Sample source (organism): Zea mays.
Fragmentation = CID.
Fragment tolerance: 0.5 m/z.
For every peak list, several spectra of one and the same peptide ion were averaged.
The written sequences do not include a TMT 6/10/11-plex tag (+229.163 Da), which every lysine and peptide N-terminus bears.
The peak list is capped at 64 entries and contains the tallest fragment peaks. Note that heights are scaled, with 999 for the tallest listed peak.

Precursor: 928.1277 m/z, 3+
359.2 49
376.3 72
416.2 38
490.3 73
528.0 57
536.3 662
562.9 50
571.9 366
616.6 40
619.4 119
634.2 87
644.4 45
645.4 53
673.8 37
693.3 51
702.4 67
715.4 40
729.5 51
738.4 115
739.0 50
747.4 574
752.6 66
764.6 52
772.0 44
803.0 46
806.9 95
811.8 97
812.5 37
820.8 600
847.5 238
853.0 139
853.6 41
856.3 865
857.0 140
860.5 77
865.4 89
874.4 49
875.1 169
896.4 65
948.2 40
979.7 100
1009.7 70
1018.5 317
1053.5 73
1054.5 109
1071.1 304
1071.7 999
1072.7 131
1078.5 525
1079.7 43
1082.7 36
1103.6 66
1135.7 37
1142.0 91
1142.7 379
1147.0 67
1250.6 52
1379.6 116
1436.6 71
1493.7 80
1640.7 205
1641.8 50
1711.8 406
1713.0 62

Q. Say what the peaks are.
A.
y1	376.3
y2	490.3
y3	619.4
y4	747.4
y5	860.5
y7	1071.7
y7(2+)	536.3
y8	1142.7
y8(2+)	571.9
y9(2+)	645.4
y10(2+)	673.8
y11(2+)	702.4
y14(2+)	853.0
b4	693.3
b6	865.4
b7	979.7
b8	1078.5
b9	1135.7
b10	1250.6
b11	1379.6
b12	1436.6
b13	1493.7
b14	1640.7
b14(2+)	820.8
b15	1711.8
b15(2+)	856.3
b18(2+)	1018.5
b19(2+)	1082.7
b20(2+)	1147.0
y1-NH3	359.2
y7-H2O	1053.5
y7-NH3	1054.5
b13-H2O(2+)	738.4
b14-H2O(2+)	811.8
b15-H2O(2+) or b6-H2O	847.5
y7 isotope	1072.7
b8 isotope	1079.7
b14 isotope	1641.8
b15 isotope	1713.0

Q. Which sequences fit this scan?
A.
- YGQDATNVGDEGGFAPNIQENK (99%)

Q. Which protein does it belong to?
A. Enolase 2 (ENO2, P42895), residues 206 to 227; it is shared, with other genes numbering 1.

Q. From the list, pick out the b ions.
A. b4, b6, b7, b8, b9, b10, b11, b12, b13, b14, b15, b18, b19 and b20.

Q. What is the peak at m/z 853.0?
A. The peak at m/z 853.0 is assigned to y14(2+), which represents the last 14 residues (GDEGGFAPNIQENK), charge 2+.